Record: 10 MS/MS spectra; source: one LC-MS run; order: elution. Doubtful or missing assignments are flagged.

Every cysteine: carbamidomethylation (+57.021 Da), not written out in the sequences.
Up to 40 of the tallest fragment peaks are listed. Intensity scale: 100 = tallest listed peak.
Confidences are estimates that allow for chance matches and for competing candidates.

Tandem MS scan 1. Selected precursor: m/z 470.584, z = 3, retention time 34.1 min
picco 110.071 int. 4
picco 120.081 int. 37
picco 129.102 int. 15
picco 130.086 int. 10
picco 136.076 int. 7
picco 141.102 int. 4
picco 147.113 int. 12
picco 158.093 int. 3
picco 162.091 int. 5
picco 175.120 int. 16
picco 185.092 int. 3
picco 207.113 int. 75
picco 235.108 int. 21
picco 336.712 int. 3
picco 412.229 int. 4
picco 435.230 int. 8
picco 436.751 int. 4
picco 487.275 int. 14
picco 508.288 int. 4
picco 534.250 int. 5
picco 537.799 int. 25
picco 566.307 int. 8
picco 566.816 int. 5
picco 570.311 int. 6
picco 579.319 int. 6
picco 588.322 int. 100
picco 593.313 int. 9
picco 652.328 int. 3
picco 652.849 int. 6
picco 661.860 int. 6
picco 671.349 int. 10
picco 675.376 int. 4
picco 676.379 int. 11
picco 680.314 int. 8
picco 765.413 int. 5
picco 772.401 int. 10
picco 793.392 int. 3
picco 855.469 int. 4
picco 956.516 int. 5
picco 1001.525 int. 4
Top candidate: SFTTTAEREIVR, probability 0.99
Calculated monoisotopic mass: 1408.7310 Da
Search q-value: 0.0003
Neutral mass: 1408.730 Da
Residues the ladder does not order: A6-E7, R8-V11
Peak labels:
mz,ion
120.08,imm F
158.09,y1-NH3
175.12,y1
207.11,a2
235.11,b2
336.71,y5++
436.75,y7++
487.28,y8++
537.80,y9++
579.32,y10-H2O++
588.32,y10++
652.85,y11-H2O++
661.86,y11++
855.47,y7-NH3
956.52,y8-NH3

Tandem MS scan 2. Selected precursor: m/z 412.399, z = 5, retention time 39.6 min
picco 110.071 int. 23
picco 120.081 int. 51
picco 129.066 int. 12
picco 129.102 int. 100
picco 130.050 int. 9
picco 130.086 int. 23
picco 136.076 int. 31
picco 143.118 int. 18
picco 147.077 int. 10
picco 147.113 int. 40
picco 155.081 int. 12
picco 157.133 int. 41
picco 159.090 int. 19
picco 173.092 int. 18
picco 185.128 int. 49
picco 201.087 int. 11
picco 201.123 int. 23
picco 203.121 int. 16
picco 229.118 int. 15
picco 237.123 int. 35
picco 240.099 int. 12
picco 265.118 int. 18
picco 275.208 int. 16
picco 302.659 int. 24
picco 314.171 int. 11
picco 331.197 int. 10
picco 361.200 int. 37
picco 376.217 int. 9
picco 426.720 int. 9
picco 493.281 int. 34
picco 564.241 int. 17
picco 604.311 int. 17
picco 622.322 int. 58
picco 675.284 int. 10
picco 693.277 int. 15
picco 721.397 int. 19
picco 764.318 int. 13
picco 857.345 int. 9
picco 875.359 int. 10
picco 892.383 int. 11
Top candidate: LAEQAERYDEMVESMKK selected as M+1, probability 0.99
Calculated monoisotopic mass: 2055.9605 Da
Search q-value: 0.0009
Neutral mass: 2056.959 Da (M+1 peak)
Residues the ladder does not order: L1-A2, Q4-E10, S14-M15
Peak labels:
mz,ion
129.10,y1-H2O
130.09,y1-NH3
136.08,imm Y
147.11,y1
157.13,a2
173.09,AE-CO internal
185.13,b2
201.09,AE internal
201.12,VE-CO internal
229.12,VE internal
275.21,y2
302.66,y5-H2O++
314.17,b3
361.20,y6++
426.72,y7++
493.28,y4
564.24,ERYD internal
604.31,y5-H2O
622.32,y5
721.40,y6

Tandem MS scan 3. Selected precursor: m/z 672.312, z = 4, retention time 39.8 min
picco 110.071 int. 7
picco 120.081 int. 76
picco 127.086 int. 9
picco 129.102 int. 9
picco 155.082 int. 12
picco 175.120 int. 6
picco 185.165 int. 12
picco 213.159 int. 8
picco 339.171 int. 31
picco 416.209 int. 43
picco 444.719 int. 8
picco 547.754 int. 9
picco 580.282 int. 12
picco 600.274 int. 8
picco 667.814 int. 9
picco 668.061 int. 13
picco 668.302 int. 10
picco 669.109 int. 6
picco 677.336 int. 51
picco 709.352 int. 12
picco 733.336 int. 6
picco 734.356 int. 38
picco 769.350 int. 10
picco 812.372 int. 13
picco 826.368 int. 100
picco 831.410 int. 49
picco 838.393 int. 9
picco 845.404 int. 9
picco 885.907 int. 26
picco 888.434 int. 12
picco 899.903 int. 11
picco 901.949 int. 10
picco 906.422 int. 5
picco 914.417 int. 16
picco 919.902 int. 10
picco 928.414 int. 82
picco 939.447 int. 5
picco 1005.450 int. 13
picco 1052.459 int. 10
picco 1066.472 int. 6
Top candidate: SGRGGNFGFGDSR(+14.02)GGGGNFGPGPGSNFR, probability 0.30
Neutral mass: 2685.219 Da
Peak labels:
mz,ion
120.08,imm F
127.09,GP-CO internal
155.08,GP internal
175.12,y1
339.17,y6++
416.21,y8++
444.72,y9++
580.28,y5
600.27,b19+++
667.81,precursor-H2O++++
668.06,precursor-NH3++++
677.34,y6
733.34,b8
734.36,y7
769.35,b17++
826.37,b18++
831.41,y8
888.43,y9
899.90,b19++
919.90,b20-NH3++
928.41,b20++
1005.45,b22++
1052.46,b11

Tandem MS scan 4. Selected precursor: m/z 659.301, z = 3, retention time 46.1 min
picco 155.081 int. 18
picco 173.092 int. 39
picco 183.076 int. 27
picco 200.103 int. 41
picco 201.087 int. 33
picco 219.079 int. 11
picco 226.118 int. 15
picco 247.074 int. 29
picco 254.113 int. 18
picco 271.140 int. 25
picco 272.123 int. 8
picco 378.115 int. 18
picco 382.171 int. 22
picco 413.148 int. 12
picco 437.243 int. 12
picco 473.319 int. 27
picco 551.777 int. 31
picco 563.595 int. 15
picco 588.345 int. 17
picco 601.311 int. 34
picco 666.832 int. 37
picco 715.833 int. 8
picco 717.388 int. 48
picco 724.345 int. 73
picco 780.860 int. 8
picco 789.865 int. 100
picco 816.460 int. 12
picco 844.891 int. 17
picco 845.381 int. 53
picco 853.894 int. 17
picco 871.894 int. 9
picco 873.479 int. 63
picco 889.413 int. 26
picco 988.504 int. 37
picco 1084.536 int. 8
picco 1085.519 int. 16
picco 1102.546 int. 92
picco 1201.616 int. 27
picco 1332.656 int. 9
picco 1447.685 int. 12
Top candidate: unassigned
Neutral mass: 1974.881 Da

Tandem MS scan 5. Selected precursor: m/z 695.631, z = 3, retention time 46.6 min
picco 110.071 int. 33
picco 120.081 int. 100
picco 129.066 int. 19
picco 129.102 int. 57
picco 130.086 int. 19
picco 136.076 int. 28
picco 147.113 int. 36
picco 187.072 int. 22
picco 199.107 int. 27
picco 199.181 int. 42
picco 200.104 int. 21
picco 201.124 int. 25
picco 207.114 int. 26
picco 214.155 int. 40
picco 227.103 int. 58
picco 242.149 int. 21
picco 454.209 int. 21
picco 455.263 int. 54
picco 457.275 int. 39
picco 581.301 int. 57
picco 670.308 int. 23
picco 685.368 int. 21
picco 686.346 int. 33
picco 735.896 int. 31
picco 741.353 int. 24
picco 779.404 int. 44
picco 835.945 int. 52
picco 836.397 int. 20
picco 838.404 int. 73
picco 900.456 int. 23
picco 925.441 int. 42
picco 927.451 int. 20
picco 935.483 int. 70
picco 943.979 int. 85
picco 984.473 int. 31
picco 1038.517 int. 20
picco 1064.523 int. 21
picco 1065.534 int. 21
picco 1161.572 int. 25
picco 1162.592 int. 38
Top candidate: FSCWYDADLSPAGHEEAK selected as M+2, probability 0.90
Calculated monoisotopic mass: 2081.8789 Da
Species: Homo sapiens
Neutral mass: 2083.871 Da (M+2 peak)
Residues the ladder does not order: F1-D8, G13-A17
Peak labels:
mz,ion
110.07,imm H
120.08,imm F
129.10,y1-H2O
130.09,y1-NH3
136.08,imm Y
147.11,y1
201.12,y2-NH3
207.11,a2
454.21,y9-H2O++
670.31,y6
741.35,y7
838.40,y8
925.44,y9
1038.52,y10

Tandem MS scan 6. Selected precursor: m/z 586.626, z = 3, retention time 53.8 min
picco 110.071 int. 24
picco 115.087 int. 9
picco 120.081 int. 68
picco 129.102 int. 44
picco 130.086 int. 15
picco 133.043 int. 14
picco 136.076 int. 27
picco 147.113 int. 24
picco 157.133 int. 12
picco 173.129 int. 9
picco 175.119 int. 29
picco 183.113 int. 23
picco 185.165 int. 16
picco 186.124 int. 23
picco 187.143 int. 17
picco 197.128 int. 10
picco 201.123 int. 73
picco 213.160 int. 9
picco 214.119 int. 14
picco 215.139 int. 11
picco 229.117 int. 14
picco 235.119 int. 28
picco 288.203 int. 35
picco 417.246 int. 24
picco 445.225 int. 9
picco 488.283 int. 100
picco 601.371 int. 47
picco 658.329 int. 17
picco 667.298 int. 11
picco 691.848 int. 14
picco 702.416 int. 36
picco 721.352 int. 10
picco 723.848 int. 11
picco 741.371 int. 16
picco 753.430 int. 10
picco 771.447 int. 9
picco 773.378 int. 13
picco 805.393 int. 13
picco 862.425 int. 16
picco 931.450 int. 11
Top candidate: no reliable match
Neutral mass: 1756.856 Da

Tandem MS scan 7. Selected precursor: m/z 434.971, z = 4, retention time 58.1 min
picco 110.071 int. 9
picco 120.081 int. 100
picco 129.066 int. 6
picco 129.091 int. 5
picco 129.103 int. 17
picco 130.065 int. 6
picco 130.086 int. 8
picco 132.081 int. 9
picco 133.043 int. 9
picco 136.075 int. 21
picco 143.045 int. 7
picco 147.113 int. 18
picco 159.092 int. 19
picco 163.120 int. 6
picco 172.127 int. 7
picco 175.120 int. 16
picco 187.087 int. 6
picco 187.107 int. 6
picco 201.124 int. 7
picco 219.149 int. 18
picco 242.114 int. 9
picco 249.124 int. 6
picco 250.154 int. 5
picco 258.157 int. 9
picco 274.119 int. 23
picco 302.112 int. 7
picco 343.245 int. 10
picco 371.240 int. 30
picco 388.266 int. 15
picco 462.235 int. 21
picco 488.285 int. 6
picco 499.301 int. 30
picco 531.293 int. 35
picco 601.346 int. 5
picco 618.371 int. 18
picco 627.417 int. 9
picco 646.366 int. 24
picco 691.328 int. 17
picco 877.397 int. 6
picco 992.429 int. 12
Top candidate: RTIQFVDWCPT(-18.01)GFK, probability 0.85
Calculated monoisotopic mass: 1735.8504 Da
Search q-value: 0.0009
Neutral mass: 1735.855 Da
Residues the ladder does not order: R1-T2, P10-F13
Peak labels:
mz,ion
120.08,imm F
129.10,y1-H2O
130.09,y1-NH3
133.04,imm C(cam)
147.11,y1
159.09,imm W
250.15,b4++
258.16,b2
274.12,DW-CO internal
302.11,DW internal
343.25,a3
371.24,b3
488.29,IQFV internal
499.30,b4
531.29,y5
618.37,a5
646.37,b5
691.33,y6
877.40,y7
992.43,y8

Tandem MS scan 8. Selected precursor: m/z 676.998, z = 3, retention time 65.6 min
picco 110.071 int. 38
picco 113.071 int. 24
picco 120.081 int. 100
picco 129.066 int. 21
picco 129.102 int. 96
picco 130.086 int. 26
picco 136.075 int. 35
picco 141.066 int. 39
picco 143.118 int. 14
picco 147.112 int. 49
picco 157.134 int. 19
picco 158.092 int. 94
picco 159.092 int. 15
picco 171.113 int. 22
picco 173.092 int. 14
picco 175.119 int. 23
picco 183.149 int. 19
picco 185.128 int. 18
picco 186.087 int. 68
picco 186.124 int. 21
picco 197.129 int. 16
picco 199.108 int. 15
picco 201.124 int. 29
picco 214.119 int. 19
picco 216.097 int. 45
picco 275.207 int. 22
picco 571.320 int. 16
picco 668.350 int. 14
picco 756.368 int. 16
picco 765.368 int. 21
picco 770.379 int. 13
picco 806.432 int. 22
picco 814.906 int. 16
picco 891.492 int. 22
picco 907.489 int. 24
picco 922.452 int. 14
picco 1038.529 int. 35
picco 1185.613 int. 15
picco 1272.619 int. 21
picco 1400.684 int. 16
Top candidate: NATNVEQSFM(+15.99)TMAAEIKK, probability 0.90
Calculated monoisotopic mass: 2027.9656 Da
Neutral mass: 2027.972 Da
Residues the ladder does not order: N1-A2, T3-N4, S8-F9, T11-I16
Peak labels:
mz,ion
120.08,imm F
129.10,y1-H2O
130.09,y1-NH3
147.11,y1
158.09,a2
173.09,AT internal
186.09,b2
186.12,NV-CO internal
214.12,NV internal
216.10,TN internal
275.21,y2
756.37,y13-H2O++
765.37,y13++
814.91,y14++
891.49,y8
922.45,y16++
1038.53,y9
1272.62,y11
1400.68,y12

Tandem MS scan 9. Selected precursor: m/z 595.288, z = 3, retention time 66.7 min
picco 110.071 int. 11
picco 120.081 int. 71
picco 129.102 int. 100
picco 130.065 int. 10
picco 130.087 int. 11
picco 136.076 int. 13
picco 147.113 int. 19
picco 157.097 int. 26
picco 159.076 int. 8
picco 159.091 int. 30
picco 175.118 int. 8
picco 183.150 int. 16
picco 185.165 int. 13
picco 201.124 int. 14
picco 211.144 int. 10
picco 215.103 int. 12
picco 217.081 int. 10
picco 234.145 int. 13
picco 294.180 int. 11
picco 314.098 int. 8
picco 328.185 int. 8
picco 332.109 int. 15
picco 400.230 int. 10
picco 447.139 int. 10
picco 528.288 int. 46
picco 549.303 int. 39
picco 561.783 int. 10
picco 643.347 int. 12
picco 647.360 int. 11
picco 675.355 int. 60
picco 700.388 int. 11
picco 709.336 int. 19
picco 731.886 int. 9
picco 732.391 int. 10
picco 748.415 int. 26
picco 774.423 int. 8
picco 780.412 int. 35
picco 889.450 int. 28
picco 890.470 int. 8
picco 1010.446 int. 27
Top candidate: (+43.01)-RSIQFVDWCPTGFK, probability 0.80
Neutral mass: 1782.842 Da
Peak labels:
mz,ion
120.08,imm F
129.10,y1-H2O
130.09,y1-NH3
147.11,y1
159.08,TG internal
159.09,imm W
201.12,SI internal
215.10,VD internal
294.18,y2
400.23,b3
528.29,b4
549.30,y5
647.36,a5
675.36,b5
709.34,y6
774.42,b6
889.45,b7
1010.45,y8

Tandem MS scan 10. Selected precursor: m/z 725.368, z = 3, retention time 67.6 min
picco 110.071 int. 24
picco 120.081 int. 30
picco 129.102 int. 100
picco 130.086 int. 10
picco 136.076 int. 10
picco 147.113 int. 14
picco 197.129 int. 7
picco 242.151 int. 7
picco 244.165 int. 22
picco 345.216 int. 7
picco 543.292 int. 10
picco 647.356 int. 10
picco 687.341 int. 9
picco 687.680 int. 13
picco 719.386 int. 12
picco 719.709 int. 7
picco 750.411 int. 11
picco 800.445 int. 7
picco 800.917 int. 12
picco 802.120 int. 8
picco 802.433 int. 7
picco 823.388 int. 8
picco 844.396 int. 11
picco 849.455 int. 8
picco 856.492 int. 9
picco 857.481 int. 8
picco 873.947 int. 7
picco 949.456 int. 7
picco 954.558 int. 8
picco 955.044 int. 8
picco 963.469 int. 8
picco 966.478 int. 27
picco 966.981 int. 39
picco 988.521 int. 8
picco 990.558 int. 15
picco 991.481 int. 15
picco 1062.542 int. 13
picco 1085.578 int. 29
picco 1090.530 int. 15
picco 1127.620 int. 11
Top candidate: LKGEMMDLQ(+0.98)HGSLFLQTPK, probability 0.75 or LKGEMMDLQHGSLFLQTPK selected as M+1, probability 0.05
Neutral mass: 2173.082 Da
Peak labels (best match):
mz,ion
110.07,imm H
120.08,imm F
129.10,y1-H2O
130.09,y1-NH3
147.11,y1
244.17,y2
345.22,y3
687.68,y18+++
719.71,precursor-NH3+++
873.95,y15++
966.98,y17++
990.56,y9
1127.62,y10

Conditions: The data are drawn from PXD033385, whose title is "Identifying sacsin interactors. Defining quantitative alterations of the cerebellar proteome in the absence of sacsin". The study's record names Homo sapiens and Mus musculus. The digest was prepared with trypsin. The fragments were produced by HCD.